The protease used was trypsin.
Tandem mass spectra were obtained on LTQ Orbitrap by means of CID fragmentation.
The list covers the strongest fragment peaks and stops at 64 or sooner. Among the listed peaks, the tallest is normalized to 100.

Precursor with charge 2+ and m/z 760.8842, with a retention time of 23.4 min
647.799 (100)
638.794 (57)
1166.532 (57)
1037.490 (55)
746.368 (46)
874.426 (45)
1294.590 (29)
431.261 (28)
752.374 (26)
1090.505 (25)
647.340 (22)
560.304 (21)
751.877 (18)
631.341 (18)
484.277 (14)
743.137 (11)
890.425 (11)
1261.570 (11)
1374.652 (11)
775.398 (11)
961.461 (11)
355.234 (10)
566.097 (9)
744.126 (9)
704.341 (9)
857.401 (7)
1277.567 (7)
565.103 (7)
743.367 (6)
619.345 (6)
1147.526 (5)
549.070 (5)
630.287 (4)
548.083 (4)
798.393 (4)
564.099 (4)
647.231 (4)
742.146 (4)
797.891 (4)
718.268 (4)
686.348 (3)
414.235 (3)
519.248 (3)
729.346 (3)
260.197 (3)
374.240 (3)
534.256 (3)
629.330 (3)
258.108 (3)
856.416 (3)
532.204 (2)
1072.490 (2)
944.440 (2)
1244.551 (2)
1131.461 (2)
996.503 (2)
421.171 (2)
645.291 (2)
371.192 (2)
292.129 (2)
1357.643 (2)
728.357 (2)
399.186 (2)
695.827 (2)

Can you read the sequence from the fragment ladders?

The precursor sits at m/z 760.8842 with charge 2+, so the neutral mass is 1519.754 Da.

y series, C-terminal residue first, counted from water plus a proton (19.018):
y2 260.197: +241.179 = a gap that could be K + L/I
y3 374.240: +114.043 = N
y4 431.261: +57.021 = G
y5 560.304: +129.043 = E
y6 631.341: +71.037 = A
y7 746.368: +115.027 = D
y8 874.426: +128.058 = Q
y9 1037.490: +163.064 = Y
y10 1166.532: +129.042 = E
y11 1294.590: +128.058 = Q
The last y ion falls 226.17 short of MH+, which corresponds to a mass that would fit L/I + L/I

In the b series, reading runs from the N-terminus and begins at a proton (1.007):
b 355.234: +354.227 = an unread stretch
b 484.277: +129.043 = E
b 647.340: +163.063 = Y
b 775.398: +128.058 = Q
b 890.425: +115.027 = D
b 961.461: +71.036 = A
b 1090.505: +129.044 = E
b 1147.526: +57.021 = G
b 1261.570: +114.044 = N
b 1374.652: +113.082 = L/I
Last b ion to whole peptide (MH+, less water): 128.10 = K

Sequence with mass gaps: [gap 226.17]QEYQDAEGNLK. Any L could be I.

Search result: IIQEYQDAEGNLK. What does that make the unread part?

II weighs 226.168, for the gap of 226.17.
Total: 1519.752 Da calculated, 1519.754 Da from the precursor.

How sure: confident
Ions assigned: 258.108 int QE, 260.197 y2, 292.129 int YQ, 355.234 b3, 371.192 int IQE, 374.240 y3, 414.235 y4-17, 421.171 int QEY, 431.261 y4, 484.277 b4, 519.248 y9^2+, 534.256 int IQEY, 560.304 y5, 619.345 a5, 629.330 b5-18, 631.341 y6, 638.794 y11-18^2+, 647.340 b5, 647.799 y11^2+, 695.827 y12-17^2+, 704.341 y12^2+, 728.357 y7-18, 729.346 y7-17, 746.368 y7, 751.877 prec-18^2+, 752.374 prec-17^2+, 775.398 b6, 856.416 y8-18, 857.401 y8-17, 874.426 y8, 890.425 b7, 944.440 b8-17, 961.461 b8, 1037.490 y9, 1072.490 b9-18, 1090.505 b9, 1147.526 b10, 1166.532 y10, 1244.551 b11-17, 1261.570 b11, 1277.567 y11-17, 1294.590 y11, 1374.652 b12